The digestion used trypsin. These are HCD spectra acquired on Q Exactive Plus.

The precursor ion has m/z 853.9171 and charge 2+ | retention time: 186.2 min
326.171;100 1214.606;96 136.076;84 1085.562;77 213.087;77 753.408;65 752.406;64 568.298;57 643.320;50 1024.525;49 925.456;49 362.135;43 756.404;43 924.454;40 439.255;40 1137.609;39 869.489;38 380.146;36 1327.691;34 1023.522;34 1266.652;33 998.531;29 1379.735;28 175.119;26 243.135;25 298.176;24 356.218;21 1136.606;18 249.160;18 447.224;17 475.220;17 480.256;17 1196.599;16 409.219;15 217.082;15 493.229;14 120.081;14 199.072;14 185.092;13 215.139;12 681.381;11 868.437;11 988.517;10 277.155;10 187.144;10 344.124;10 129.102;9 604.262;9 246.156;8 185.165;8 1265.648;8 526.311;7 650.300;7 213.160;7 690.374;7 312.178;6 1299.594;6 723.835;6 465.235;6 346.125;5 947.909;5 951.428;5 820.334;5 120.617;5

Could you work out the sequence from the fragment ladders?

At charge 2+, a precursor m/z of 853.9171 gives a neutral mass of 1705.820 Da.

y ladder (C-terminus first), start = water + proton (19.018):
y1 175.119: +156.101 = R
y2 246.156: +71.037 = A
y3 409.219: +163.063 = Y
y4 480.256: +71.037 = A
y5 643.320: +163.064 = Y
y6 756.404: +113.084 = L/I
y7 869.489: +113.085 = L/I
y8 998.531: +129.042 = E
y9 1085.562: +87.031 = S
y10 1214.606: +129.044 = E
y11 1327.691: +113.085 = L/I
Going from the last y ion to the whole peptide (MH+): 379.14 = an open gap

b series from the N-terminal end, starting value H+ (1.007):
b2 217.082: +216.075 = a gap that could be D + T, or E + S
b3 380.146: +163.064 = Y
b4 493.229: +113.083 = L/I
b ion 951.428: +458.199 = an open gap

What the steps support is [gap 216.075]YLESELLYAYAR; they leave the rest open. Any L could be I.

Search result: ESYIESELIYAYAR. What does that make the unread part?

Gap 216.075 -> ES (216.075)
Total: 1705.820 Da calculated, 1705.820 Da from the precursor.

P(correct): 0.99
Fragment assignments: y1 +R 175.119, y2 +A 246.156, y3 +Y 409.219, y4 +A 480.256, y5 +Y 643.320, y6 +I 756.404, y7 +L 869.489, y8 +E 998.531, y9 +S 1085.562, y10 +E 1214.606, y11 +I 1327.691, b2 +ES 217.082, b3 +Y 380.146, b4 +I 493.229, b8 951.428, y10-H2O 1196.599, b2-H2O 199.072, b3-H2O 362.135, b4-H2O 475.220, b5-H2O 604.262, b7-H2O 820.334, a4 465.235, int IE-CO 215.139, int IE 243.135, int YI-CO 249.160, int YI 277.155, int ESE 346.125, int ELI 356.218, immonium Y 136.076